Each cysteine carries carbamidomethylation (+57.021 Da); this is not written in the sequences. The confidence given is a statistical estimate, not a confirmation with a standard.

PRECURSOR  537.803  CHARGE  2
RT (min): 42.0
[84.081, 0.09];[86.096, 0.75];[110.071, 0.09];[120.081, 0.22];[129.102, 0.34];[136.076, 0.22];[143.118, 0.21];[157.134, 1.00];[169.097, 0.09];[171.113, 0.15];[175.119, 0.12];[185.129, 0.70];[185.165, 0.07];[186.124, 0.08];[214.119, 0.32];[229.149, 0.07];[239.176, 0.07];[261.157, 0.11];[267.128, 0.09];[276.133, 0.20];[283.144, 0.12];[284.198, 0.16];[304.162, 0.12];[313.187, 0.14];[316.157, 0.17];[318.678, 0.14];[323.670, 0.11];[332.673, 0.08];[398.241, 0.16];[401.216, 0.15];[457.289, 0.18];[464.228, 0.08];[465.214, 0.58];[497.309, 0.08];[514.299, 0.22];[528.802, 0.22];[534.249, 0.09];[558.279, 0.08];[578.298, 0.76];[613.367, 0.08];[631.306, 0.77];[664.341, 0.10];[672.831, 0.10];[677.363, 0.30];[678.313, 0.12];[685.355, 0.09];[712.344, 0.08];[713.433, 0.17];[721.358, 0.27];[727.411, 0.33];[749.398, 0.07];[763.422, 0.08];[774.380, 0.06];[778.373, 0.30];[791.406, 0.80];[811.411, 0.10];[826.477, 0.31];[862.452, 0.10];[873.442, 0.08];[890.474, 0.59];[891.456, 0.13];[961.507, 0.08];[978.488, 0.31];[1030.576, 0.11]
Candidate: AIVNVIGM(ox)NK (firm, 99%)
Modifications: oxidation on M8
Molecular formula: C46H83N13O14S
Calculated monoisotopic mass: 1073.5903 Da
Bond coverage: 6 of 9
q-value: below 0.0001
From protein: U2 small nuclear ribonucleoprotein family protein, putative (TGME49_205010, S8F8W2)
Residues: 1081-1090
Organism: Toxoplasma gondii
Observed mass: 1073.591 Da
Order taken from the database: A1-I2, G7-M8, N9-K10
What each peak is: 261.157 (y2), 465.214 (y4), 578.298 (y5), 677.363 (y6), 791.406 (y7), 890.474 (y8), 185.129 (b2), 284.198 (b3), 398.241 (b4), 497.309 (b5), 129.102 (y1-H2O), 401.216 (y4-CH4SO), 514.299 (y5-CH4SO), 613.367 (y6-CH4SO), 727.411 (y7-CH4SO), 774.380 (y7-NH3), 826.477 (y8-CH4SO), 157.134 (a2), 528.802 (prec-H2O^2), 186.124 (int(VN-CO)), 214.119 (int(VN)), 313.187 (int(VNV)), 84.081 (immonium K-NH3), 86.096 (immonium L/I)
Another precursor seems to contribute: VAPAASHSLFPTEER/3 at m/z 537.94, with 171.113 (b2), 175.119 (y1), 304.162 (y2), 534.249 (y4), 631.306 (y5), 778.373 (y6), 891.456 (y7), 978.488 (y8)

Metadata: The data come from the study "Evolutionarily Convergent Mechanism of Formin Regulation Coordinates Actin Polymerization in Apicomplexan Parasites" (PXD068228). Derived from Toxoplasma gondii ME49. Recorded for this sample: strain: ME49; extract: in-gel tryptic digest. Peptides were produced with trypsin as the protease. Mass spectrometer: Orbitrap Eclipse.